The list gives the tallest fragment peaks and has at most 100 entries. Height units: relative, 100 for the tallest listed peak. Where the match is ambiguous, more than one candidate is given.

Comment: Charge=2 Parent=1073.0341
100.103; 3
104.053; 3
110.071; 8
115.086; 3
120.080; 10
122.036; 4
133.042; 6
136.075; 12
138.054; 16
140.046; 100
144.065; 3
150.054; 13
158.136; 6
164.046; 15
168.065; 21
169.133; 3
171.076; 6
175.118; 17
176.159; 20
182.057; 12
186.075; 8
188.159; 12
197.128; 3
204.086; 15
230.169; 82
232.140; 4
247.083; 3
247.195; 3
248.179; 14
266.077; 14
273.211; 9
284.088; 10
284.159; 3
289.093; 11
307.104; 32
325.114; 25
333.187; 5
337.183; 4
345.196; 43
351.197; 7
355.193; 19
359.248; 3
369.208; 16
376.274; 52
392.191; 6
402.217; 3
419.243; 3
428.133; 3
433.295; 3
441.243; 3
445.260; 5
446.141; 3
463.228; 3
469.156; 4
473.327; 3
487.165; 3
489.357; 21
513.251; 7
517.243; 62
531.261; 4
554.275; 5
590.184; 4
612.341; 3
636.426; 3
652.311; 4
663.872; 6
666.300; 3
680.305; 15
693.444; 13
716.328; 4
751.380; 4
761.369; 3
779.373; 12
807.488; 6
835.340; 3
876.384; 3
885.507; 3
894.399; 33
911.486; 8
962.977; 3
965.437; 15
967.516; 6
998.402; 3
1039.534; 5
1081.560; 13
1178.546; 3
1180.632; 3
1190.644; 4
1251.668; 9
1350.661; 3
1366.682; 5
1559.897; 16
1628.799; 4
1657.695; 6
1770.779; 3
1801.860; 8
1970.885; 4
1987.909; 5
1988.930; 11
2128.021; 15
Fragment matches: 120.080 imm(F) | 133.042 imm(C(cam)) | 136.075 imm(Y) | 230.169 cleaved tag | 345.196 b1 | 359.248 y1-17 | 376.274 y1 | 402.217 b2 | 446.141 int. NC[Carbamidomethyl]NG | 489.357 y2 | 517.243 b3 | 636.426 y3 | 652.311 a4 | 680.305 b4 | 693.444 y4 | 751.380 a5 | 761.369 b5-18 | 779.373 b5 | 807.488 y5 | 876.384 b6-18 | 894.399 b6 | 965.437 b7 | 967.516 y6 | 1081.560 y7 | 1178.546 b9 | 1180.632 y8 | 1251.668 y9 | 1366.682 y10
Proposed peptide: [TMT6plex]-DGDYVDAVNC[Carbamidomethyl]NGFIK[TMT6plex] [99%]
Formula: C88[13C]8H147N21[15N]2O30S | Mass error: -3.6 ppm | Matched intensity: 41% | Protein's organism: Nematostella vectensis

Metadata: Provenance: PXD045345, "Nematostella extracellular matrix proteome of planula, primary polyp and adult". The sample was prepared from Nematostella vectensis. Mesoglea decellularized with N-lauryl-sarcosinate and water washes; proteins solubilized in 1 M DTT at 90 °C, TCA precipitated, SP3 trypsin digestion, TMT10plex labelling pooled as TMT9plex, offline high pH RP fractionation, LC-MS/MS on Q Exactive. Sample details: material: decellularized mesoglea (extracellular matrix). Proteins were subjected to digestion with trypsin. The instrument in this experiment was Q Exactive.